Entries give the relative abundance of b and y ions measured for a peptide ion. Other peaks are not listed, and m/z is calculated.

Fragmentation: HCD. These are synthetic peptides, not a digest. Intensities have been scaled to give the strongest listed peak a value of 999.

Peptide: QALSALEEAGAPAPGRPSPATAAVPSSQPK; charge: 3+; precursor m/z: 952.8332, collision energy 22
908.489 Th / 999 y19 2+
972.518 Th / 414 y21 2+
824.444 Th / 357 y17 2+
1041.521 Th / 214 b11
1137.080 Th / 200 y24 2+
1008.037 Th / 185 y22 2+
944.008 Th / 171 y20 2+
1072.558 Th / 171 y23 2+
913.463 Th / 128 b9
1193.622 Th / 128 y25 2+
1272.656 Th / 100 y27 2+
643.341 Th / 86 y6
760.397 Th / 86 b16 2+
313.187 Th / 71 b3
1209.611 Th / 71 b13
842.425 Th / 57 b8
970.484 Th / 57 b10
1229.140 Th / 57 y26 2+
1337.706 Th / 57 y14
471.256 Th / 43 b5
584.340 Th / 43 b6
713.383 Th / 43 b7
1107.579 Th / 43 b24 2+
1329.198 Th / 43 y28 2+
200.103 Th / 29 b2
244.166 Th / 29 y2
400.219 Th / 29 b4
669.357 Th / 29 y14 2+
859.963 Th / 29 y18 2+
742.409 Th / 14 y7
936.484 Th / 14 b20 2+
1058.045 Th / 14 b23 2+
1153.621 Th / 14 y12

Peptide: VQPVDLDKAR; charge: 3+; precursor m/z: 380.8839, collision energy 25
457.259 Th / 999 y8 2+
717.389 Th / 360 y6
228.134 Th / 170 b2
816.457 Th / 100 y7
374.251 Th / 80 y3
602.362 Th / 80 y5
359.198 Th / 70 y6 2+
408.732 Th / 70 y7 2+
489.278 Th / 70 y4
175.119 Th / 20 y1
246.156 Th / 20 y2
301.685 Th / 20 y5 2+
448.248 Th / 20 b8 2+

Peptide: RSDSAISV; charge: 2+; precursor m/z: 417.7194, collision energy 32
517.237 Th / 999 b5
205.118 Th / 609 y2
630.321 Th / 519 b6
118.086 Th / 310 y1
446.199 Th / 160 b4
717.353 Th / 160 b7
359.167 Th / 150 b3

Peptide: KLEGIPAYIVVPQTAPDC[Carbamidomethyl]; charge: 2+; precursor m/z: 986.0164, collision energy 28
391.128 Th / 999 y3
788.324 Th / 460 y7
1183.708 Th / 380 b11
985.572 Th / 180 b9
541.334 Th / 160 b5
462.165 Th / 130 y4
1580.905 Th / 120 b15
294.075 Th / 110 y2
1084.640 Th / 110 b10
179.048 Th / 80 y1
872.488 Th / 60 b8
887.393 Th / 60 y8
563.213 Th / 40 y5
709.424 Th / 30 b7
1408.820 Th / 20 b13
1509.868 Th / 20 b14
542.824 Th / 10 b10 2+

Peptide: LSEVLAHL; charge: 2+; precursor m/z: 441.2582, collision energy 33
269.161 Th / 999 y2
340.198 Th / 450 y3
768.425 Th / 450 y7
453.282 Th / 310 y4
201.123 Th / 260 b2
681.393 Th / 230 y6
552.350 Th / 210 y5
132.102 Th / 100 y1
429.234 Th / 70 b4
750.414 Th / 70 b7
341.200 Th / 50 y6 2+
227.145 Th / 30 y4 2+
330.166 Th / 30 b3

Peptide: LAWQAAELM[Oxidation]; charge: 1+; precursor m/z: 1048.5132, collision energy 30
279.137 Th / 999 y2
570.303 Th / 949 b5
641.341 Th / 733 b6
770.383 Th / 733 b7
166.053 Th / 716 y1
371.208 Th / 500 b3
499.266 Th / 466 b4
479.217 Th / 350 y4
550.254 Th / 350 y5
883.467 Th / 233 b8
408.180 Th / 200 y3
678.313 Th / 133 y6
185.128 Th / 117 b2
864.392 Th / 117 y7

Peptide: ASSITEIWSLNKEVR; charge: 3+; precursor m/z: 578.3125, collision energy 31
687.872 Th / 999 y11 2+
787.930 Th / 490 y13 2+
1031.563 Th / 360 y8
845.484 Th / 300 y7
572.827 Th / 260 y9 2+
516.285 Th / 240 y8 2+
637.349 Th / 240 y10 2+
744.414 Th / 220 y12 2+
159.076 Th / 190 b2
274.187 Th / 190 y2
645.368 Th / 160 y5
831.446 Th / 150 y14 2+
758.452 Th / 100 y6
1144.647 Th / 70 y9
175.119 Th / 60 y1
403.230 Th / 60 y3
423.246 Th / 60 y7 2+
531.325 Th / 50 y4
246.108 Th / 40 b3
1374.738 Th / 40 y11
1273.690 Th / 30 y10
730.375 Th / 20 b13 2+
779.909 Th / 20 b14 2+
323.188 Th / 10 y5 2+
359.193 Th / 10 b4
379.730 Th / 10 y6 2+
665.854 Th / 10 b12 2+

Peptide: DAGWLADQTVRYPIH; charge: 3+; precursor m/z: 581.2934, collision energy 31
156.077 Th / 999 y1
656.854 Th / 939 y11 2+
600.312 Th / 769 y10 2+
187.071 Th / 310 b2
778.404 Th / 260 y13 2+
564.793 Th / 200 y9 2+
507.280 Th / 140 y8 2+
366.214 Th / 130 y3
430.172 Th / 130 b4
885.494 Th / 110 y7
749.894 Th / 100 y12 2+
784.446 Th / 90 y6
1128.580 Th / 80 y9
1199.617 Th / 80 y10
685.378 Th / 70 y5
1013.553 Th / 70 y8
529.277 Th / 60 y4
269.161 Th / 40 y2
543.256 Th / 40 b5
392.727 Th / 20 y6 2+

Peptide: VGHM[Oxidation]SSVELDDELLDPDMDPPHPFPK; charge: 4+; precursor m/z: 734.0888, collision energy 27
639.303 Th / 999 y11 2+
819.451 Th / 909 y7
696.816 Th / 470 y12 2+
658.277 Th / 420 b12 2+
753.358 Th / 340 y13 2+
843.367 Th / 300 b8
593.756 Th / 240 b11 2+
410.229 Th / 230 y7 2+
488.287 Th / 190 y4
244.166 Th / 160 y2
714.324 Th / 150 b7
809.900 Th / 150 y14 2+
1277.598 Th / 150 y11
714.819 Th / 140 b13 2+
1315.547 Th / 120 b12
422.187 Th / 110 b8 2+
989.449 Th / 110 y17 2+
934.478 Th / 90 y8
956.451 Th / 90 b9
536.242 Th / 80 b10 2+
931.935 Th / 80 y16 2+
1065.519 Th / 80 y9
1071.478 Th / 80 b10
478.729 Th / 70 b9 2+
533.263 Th / 70 y9 2+
874.422 Th / 60 y15 2+
426.538 Th / 50 y11 3+
528.224 Th / 50 b5
771.361 Th / 50 b14 2+
1186.505 Th / 50 b11
1392.625 Th / 40 y12
147.113 Th / 30 y1
294.156 Th / 30 b3
590.776 Th / 30 y10 2+
625.346 Th / 30 y5
1045.991 Th / 30 y18 2+
1180.546 Th / 30 y10
1428.631 Th / 30 b13
464.880 Th / 20 y12 3+

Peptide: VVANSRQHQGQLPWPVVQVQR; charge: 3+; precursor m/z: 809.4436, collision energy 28
825.494 Th / 999 y7
1108.626 Th / 979 y9
603.310 Th / 899 b11 2+
659.852 Th / 689 b12 2+
1318.698 Th / 210 b12
892.475 Th / 160 b8
510.770 Th / 150 b9 2+
539.281 Th / 150 b10 2+
801.418 Th / 140 b14 2+
1114.593 Th / 130 y19 2+
1011.573 Th / 120 y8
413.251 Th / 100 y7 2+
629.373 Th / 80 y5
199.144 Th / 70 b2
554.817 Th / 70 y9 2+
708.379 Th / 70 b13 2+
1205.613 Th / 70 b11
1221.710 Th / 70 y10
728.441 Th / 60 y6
175.119 Th / 50 y1
530.305 Th / 50 y4
755.416 Th / 50 b7
1406.790 Th / 50 y12
446.741 Th / 40 b8 2+
506.290 Th / 40 y8 2+
899.479 Th / 40 b16 2+
1079.075 Th / 40 y18 2+
611.359 Th / 30 y10 2+
627.357 Th / 30 b6
1020.533 Th / 30 b9
1077.555 Th / 30 b10
1601.830 Th / 30 b14
836.458 Th / 20 y14 2+
1022.053 Th / 20 y17 2+

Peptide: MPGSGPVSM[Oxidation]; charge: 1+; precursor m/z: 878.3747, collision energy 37
253.085 Th / 999 y2
449.206 Th / 310 y4
166.053 Th / 220 y1
430.175 Th / 170 b5
286.122 Th / 130 b3
747.334 Th / 120 y8
229.101 Th / 100 b2
373.154 Th / 100 b4
506.228 Th / 100 y5
626.297 Th / 60 b7
352.154 Th / 50 y3
527.228 Th / 50 b6
593.260 Th / 20 y6
650.281 Th / 20 y7
713.329 Th / 20 b8